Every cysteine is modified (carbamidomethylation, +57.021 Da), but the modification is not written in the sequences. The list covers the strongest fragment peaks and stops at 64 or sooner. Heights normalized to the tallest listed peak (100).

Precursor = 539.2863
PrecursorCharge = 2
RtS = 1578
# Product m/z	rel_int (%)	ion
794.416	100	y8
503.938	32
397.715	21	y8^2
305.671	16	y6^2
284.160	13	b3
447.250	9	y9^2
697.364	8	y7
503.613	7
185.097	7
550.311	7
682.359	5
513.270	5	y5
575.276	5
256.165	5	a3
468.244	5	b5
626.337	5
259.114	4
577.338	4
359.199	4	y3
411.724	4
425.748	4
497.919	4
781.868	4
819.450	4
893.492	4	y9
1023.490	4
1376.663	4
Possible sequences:
1. SPVPSPPGSPR (very high, 99%)
Mass error: -3.2 ppm | Intensity explained: 65% | Source protein: Heat shock 70 kDa protein 12B (Hspa12b, Q9CZJ2) | Location: 21-31 | Organism: Mus musculus | Neutral mass: 1076.558 Da

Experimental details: Taxonomy: Mus musculus. Conditions of this sample: time: adult. Protease used: trypsin. Spectrometer: TripleTOF 5600.